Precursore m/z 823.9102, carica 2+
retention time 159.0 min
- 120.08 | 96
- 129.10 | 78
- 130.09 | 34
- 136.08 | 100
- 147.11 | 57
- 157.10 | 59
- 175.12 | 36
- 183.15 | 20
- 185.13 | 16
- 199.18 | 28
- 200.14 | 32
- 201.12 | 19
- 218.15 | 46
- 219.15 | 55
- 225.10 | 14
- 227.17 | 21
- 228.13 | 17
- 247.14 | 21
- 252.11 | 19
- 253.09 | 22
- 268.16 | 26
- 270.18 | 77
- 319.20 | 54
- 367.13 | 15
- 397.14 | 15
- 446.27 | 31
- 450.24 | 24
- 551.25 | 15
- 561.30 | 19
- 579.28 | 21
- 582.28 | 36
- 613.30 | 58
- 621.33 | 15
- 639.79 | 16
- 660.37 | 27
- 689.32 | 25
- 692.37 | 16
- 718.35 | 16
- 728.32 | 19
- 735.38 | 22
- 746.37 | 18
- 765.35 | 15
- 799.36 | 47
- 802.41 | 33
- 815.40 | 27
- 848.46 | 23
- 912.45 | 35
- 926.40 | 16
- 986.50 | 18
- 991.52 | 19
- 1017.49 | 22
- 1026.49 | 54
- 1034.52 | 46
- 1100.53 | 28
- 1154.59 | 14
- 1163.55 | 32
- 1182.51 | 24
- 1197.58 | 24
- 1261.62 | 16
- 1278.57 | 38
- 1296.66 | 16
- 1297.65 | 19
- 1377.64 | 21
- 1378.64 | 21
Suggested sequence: (carb)-LIVDHNIADYMTAK
Match confidence: high
PTMs: carbamylation on the N-terminus
Bond coverage: 13 of 13
From protein: Pre-mRNA-processing-splicing factor 8 (PRPF8, Q6P2Q9)
Location: 999-1012
Species: Homo sapiens
Peak labels: 136.08 [immonium Y], 129.10 [a1], 270.18 [b2], 157.10 [b1], 613.30 [y5], 147.11 [y1], 1026.49 [y9], 319.20 [y3], 799.36 [y7], 1034.52 [b9], 218.15 [y2], 1278.57 [y11], 582.28 [y10^2], 912.45 [y8], 130.09 [y1-NH3], 1163.55 [y10], 200.14 [y2-H2O], 815.40 [p-NH3^2], 689.32 [y12^2], 1197.58 [b10], 450.24 [y4], 848.46 [b7], 1017.49 [b9-NH3], 253.09 [internal DH], 735.38 [b6], 1378.64 [y12+i], 1377.64 [y12], 728.32 [y6], 201.12 [y2-NH3], 252.11 [internal HN], 228.13 [internal NI], 639.79 [y11^2], 718.35 [b6-NH3], 185.13 [internal IA], 367.13 [internal DHN], 621.33 [b5], 225.10 [internal DH-CO]

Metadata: organism=Homo sapiens. Sample conditions: run type: fraction series; strain: HEK293; material: cells; dose: 250 µg peptide; fraction: 02. Digestion protease: trypsin. MS/MS fragmentation: HCD.